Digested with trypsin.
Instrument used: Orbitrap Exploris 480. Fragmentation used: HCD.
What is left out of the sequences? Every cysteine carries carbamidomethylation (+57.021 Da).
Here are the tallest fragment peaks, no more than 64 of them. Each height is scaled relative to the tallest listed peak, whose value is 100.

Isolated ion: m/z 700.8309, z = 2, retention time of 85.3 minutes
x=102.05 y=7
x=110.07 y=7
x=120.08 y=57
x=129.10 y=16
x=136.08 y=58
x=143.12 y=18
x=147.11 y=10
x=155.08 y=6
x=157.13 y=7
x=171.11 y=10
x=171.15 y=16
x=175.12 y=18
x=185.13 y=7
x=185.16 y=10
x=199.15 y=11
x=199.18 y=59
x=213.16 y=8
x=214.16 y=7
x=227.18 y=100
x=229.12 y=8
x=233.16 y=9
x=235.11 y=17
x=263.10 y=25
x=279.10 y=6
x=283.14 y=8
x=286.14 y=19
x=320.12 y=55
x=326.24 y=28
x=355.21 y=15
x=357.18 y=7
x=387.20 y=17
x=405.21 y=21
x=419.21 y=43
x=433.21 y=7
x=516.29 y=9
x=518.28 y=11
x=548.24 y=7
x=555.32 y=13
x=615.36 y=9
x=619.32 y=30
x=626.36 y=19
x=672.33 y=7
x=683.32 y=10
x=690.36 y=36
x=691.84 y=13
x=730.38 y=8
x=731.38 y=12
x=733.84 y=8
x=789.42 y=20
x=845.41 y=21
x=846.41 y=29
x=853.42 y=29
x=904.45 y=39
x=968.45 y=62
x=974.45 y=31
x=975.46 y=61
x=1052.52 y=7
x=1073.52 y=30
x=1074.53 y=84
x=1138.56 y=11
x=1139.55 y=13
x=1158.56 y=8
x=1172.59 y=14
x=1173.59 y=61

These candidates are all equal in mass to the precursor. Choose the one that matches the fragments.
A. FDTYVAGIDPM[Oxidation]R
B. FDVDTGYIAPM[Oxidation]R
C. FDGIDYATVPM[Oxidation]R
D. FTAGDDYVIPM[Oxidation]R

C - FDGIDYATVPM[Oxidation]R. How many b and y ions does each candidate match? 4 for A, 4 for B, 12 for C and 2 for D.

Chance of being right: 99%
Marked peaks:
  120.08 immonium F
  136.08 immonium Y
  175.12 y1
  235.11 a2
  263.10 b2
  286.14 DGI internal
  320.12 b3
  355.21 y3-CH4SO
  405.21 a4
  419.21 y3
  433.21 b4
  518.28 y4
  548.24 b5
  555.32 y5-CH4SO
  619.32 y5
  626.36 y6-CH4SO
  690.36 y6
  789.42 y7-CH4SO
  853.42 y7
  904.45 y8-CH4SO
  968.45 y8
  1138.56 y10
Likely co-fragmented peptide: ILVVEDDVNLNR [z=2] - b2 227.18, b3 326.24, y5 615.36, y6 730.38, y7 845.41, y8 974.45, y9 1073.52, y10 1172.59